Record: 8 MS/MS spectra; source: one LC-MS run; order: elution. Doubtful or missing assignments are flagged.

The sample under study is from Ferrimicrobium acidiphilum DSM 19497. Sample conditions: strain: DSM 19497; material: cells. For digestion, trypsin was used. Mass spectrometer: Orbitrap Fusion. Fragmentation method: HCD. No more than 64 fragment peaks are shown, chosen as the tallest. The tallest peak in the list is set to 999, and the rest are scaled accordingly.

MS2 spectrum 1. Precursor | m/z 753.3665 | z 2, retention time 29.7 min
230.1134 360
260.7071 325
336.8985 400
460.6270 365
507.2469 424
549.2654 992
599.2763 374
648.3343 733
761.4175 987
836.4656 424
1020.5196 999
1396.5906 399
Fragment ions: 549.2654 [y5] | 648.3343 [y6] | 761.4175 [y7] | 1020.5196 [y9]
Possible peptides:
1. EVDAAC(+57.02)VLVN(+0.98)ASTR 80%

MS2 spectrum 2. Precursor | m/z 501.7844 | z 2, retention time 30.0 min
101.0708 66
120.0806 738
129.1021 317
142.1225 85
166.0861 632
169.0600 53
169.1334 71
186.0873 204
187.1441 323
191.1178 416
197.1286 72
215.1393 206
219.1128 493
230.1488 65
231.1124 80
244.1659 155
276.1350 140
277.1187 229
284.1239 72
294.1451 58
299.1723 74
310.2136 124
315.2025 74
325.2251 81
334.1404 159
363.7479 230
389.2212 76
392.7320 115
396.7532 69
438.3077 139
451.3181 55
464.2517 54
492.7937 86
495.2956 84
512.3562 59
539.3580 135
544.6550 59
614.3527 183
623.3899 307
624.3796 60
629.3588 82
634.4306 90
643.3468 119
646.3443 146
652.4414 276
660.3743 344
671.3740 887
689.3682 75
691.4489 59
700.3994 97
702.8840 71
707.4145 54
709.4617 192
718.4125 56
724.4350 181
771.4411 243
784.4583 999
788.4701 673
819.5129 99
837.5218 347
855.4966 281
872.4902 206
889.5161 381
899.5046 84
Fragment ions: 244.1659 [y2] | 315.2025 [y3] | 614.3527 [y6] | 671.3740 [y7] | 784.4583 [y8] | 392.7320 [y8^2] | 855.4966 [y9] | 219.1128 [b2] | 389.2212 [b4] | 129.1021 [y1-H2O] | 191.1178 [a2] | 120.0806 [Imm-F]
Possible peptides:
1. FALGIGEAPK 99%
Modifications: none | Mass error: -0.3 ppm | Bonds covered: 6 of 9 | Order taken from the database: I5-E7, P9-K10

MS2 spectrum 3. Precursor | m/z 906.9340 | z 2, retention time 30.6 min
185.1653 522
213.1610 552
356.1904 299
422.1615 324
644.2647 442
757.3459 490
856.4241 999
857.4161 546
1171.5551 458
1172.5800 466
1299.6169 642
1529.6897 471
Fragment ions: 644.2647 [y6] | 856.4241 [y8] | 1171.5551 [y11] | 1299.6169 [y13] | 1529.6897 [y15] | 857.4161 [y17^2] | 213.1610 [b2] | 757.3459 [b8] | 185.1653 [a2]
Possible peptides:
1. VLADDGADTVVLDSSHAQ 90%
Modifications: none | Mass error: -0.2 ppm | Bonds covered: 8 of 17 | Order taken from the database: G6-A7, T9-V10, V11-L12, D13-Q18

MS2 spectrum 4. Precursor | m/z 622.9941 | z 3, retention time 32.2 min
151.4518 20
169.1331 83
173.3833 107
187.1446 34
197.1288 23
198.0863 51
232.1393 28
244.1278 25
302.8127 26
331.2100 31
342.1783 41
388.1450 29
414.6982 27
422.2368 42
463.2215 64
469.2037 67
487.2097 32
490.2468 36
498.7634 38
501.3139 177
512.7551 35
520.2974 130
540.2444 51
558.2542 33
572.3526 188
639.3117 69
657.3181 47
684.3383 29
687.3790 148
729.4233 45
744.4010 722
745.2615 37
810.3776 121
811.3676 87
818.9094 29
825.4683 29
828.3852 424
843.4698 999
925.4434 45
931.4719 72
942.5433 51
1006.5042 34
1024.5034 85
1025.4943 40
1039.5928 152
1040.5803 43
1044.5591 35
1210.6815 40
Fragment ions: 232.1393 [y2] | 331.2100 [y3] | 501.3139 [y5] | 572.3526 [y6] | 687.3790 [y7] | 744.4010 [y8] | 843.4698 [y9] | 422.2368 [y9^2] | 942.5433 [y10] | 1039.5928 [y11] | 520.2974 [y11^2] | 388.1450 [b5] | 487.2097 [b6] | 558.2542 [b7] | 657.3181 [b8] | 828.3852 [b10] | 925.4434 [b11] | 1024.5034 [b12] | 825.4683 [y9-H2O] | 198.0863 [b3-H2O] | 469.2037 [b6-H2O] | 540.2444 [b7-H2O] | 639.3117 [b8-H2O] | 810.3776 [b10-H2O] | 811.3676 [b10-NH3] | 1006.5042 [b12-H2O] | 169.1331 [int(PV-CO)] | 197.1288 [int(PV)] | 342.1783 [int(AVGN)]
Possible peptides:
1. GSAN(+0.98)GVAVGNPVVGDAGLVGR 95%
Modifications: deamidation on N4 | Mass error: +0.5 ppm | Bonds covered: 13 of 20 | Order taken from the database: G1-G5, G9-N10, G17-L18, G20-R21

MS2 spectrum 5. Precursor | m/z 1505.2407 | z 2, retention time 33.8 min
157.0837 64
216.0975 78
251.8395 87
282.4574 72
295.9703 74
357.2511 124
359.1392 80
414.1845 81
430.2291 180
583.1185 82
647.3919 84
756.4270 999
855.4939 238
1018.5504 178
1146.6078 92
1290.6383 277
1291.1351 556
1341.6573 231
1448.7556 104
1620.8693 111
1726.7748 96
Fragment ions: 357.2511 [y3] | 756.4270 [y7] | 855.4939 [y8] | 1018.5504 [y9] | 1448.7556 [y13] | 1620.8693 [y15] | 1290.6383 [y24^2] | 216.0975 [b2] | 430.2291 [b4] | 359.1392 [int(PTC(+57.02))] | 1291.1351 [y24^2+i]
Possible peptides:
1. SQLTPTC(+57.02)PTSTTNTASTLQ(+0.98)YVPSTNPLK 50%
2. SQLTPTC(+57.02)PTSTTN(+0.98)TASTLQYVPSTNPLK 20%

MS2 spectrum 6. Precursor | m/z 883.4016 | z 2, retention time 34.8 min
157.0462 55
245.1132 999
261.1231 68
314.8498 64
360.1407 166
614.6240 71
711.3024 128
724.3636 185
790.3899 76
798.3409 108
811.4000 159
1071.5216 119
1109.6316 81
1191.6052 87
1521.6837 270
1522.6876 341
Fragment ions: 245.1132 [y2] | 360.1407 [y3] | 724.3636 [b6] | 811.4000 [b7] | 1071.5216 [b9] | 1521.6837 [b13] | 261.1231 [int(PY)] | 711.3024 [int(PYFSTD)] | 1522.6876 [b13+i]
Possible peptides:
1. FDKGYISPYFSTDPE 90%
Modifications: none | Mass error: +0.2 ppm | Bonds covered: 5 of 14 | Order taken from the database: F1-I6, P8-Y9, F10-T12, P14-E15

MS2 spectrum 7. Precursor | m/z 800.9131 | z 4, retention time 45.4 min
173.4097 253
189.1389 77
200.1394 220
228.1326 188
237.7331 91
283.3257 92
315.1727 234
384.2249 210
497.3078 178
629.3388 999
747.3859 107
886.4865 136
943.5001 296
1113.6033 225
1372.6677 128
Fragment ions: 629.3388 [y6] | 315.1727 [y6^2] | 886.4865 [y9] | 943.5001 [y10] | 1113.6033 [y12] | 228.1326 [b2] | 384.2249 [b4] | 497.3078 [b5] | 200.1394 [a2]
Possible peptides:
1. NIVGIPTTAYTESYNLSYVGIGGSIPASAQR isolated at M+1 60%

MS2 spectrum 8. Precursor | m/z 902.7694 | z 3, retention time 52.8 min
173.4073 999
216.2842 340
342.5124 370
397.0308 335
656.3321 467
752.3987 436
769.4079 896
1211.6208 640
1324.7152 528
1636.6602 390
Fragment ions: 656.3321 [b6] | 769.4079 [b7] | 1211.6208 [b11] | 1324.7152 [b12]
Possible peptides:
1. TTIDPQIIDDVIFGC(+57.02)VSQVGEQSAN 60%